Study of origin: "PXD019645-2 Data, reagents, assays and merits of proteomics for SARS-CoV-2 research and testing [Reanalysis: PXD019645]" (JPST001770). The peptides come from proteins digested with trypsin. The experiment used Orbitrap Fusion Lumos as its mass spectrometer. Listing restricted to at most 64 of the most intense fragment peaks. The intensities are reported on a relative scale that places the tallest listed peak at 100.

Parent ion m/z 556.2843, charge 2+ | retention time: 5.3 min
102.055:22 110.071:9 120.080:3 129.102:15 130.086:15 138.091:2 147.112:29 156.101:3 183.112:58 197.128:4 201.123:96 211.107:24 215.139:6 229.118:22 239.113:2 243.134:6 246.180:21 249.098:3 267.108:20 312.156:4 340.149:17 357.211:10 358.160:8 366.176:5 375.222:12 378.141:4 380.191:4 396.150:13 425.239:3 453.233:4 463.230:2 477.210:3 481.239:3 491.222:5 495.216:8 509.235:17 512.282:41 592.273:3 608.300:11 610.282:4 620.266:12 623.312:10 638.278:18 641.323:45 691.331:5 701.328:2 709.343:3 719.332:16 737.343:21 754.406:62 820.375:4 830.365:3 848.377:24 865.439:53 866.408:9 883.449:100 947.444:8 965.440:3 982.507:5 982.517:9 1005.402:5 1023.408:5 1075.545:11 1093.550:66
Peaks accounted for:
y7+: 883.449
a2+: 201.123
y6+: 754.406
y7-H2O+: 865.439
y5+: 641.323
y4+: 512.282
y1+: 147.112
b7-H2O+: 848.377
b2-H2O+: 211.107
a1+: 102.055
b2+: 229.118
b6+: 737.343
y2+: 246.180
internal-EH: 267.108
b3-H2O+: 340.149
internal-ELEH: 509.235
b6-H2O+: 719.332
y1-H2O+: 129.102
y1-NH3+: 130.086
internal-EHE: 396.150
y3+: 375.222
y3-H2O+: 357.211
y5-H2O+: 623.312
y8+: 982.517
H immonium: 110.071
b8-H2O+: 947.444
internal-EHEV: 495.216
b3+: 358.160
internal-EL: 243.134
internal-EL-CO: 215.139
internal-HEV: 366.176
b4-H2O+: 453.233
y5-H2O++: 312.156
internal-EHE-H2O: 378.141
internal-LEH: 380.191
internal-EH-H2O: 249.098
internal-EH-CO: 239.113
Proposed peptide: EVELEHEVK - confident
Modifications: none
Calculated monoisotopic mass: 1110.5557 Da
Mass error: -1.5 ppm
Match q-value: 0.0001
Order not fixed by the main ion series: none